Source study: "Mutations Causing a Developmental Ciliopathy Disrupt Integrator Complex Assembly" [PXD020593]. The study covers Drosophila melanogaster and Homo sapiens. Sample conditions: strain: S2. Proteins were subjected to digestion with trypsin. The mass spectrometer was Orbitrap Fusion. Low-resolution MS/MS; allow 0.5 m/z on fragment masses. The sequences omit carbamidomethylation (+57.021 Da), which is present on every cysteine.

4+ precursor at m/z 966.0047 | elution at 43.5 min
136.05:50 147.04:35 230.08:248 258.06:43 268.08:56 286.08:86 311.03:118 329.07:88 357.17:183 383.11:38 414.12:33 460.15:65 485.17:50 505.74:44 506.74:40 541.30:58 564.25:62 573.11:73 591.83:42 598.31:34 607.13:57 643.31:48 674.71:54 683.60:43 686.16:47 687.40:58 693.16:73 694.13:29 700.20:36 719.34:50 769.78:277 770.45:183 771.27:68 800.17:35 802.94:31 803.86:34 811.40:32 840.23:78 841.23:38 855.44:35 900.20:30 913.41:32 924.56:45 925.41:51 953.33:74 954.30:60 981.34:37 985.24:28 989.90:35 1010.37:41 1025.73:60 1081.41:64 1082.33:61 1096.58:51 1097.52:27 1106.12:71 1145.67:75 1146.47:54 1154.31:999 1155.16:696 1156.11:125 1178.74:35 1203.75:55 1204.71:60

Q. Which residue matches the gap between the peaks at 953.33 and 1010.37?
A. Gap: 57.04 | Match: glycine (G) | Residue mass: 57.02

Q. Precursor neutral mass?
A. 3859.990 Da [(m/z − 1.00728) × 4].

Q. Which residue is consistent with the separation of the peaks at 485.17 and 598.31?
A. For a gap of 113.14, the match is leucine or isoleucine (L/I), with residue mass 113.08.

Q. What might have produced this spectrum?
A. YM(ox)PGVEFLGATDSAVPCAMLLNLAQVLQEQLKPLK (confident)

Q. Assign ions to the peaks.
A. 147.04 is y1 | 357.17 is y3 | 485.17 is y4 | 598.31 is y5 | 855.44 is y7 | 1096.58 is y9 | 811.40 is y14 2+ | 1025.73 is y18 2+ | 1154.31 is y20 2+ | 769.78 is y20 3+ | 1203.75 is y21 2+ | 311.03 is b2 | 564.25 is b5 | 693.16 is b6 | 840.23 is b7 | 953.33 is b8 | 1010.37 is b9 | 1081.41 is b10 | 925.41 is a8 | 694.13 is b6 isotope | 841.23 is b7 isotope | 1097.52 is y9 isotope

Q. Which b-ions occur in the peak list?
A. b2, b5, b6, b7, b8, b9 and b10.

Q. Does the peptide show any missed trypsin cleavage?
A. None were missed.

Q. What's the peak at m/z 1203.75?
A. Peak m/z 1203.75 -> y21 2+: the last 21 residues (VPCAMLLNLAQVLQEQLKPLK), charge 2+.

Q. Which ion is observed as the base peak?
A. Peak at m/z 1154.31, assigned y20 2+: the last 20 residues (PCAMLLNLAQVLQEQLKPLK), charge 2+.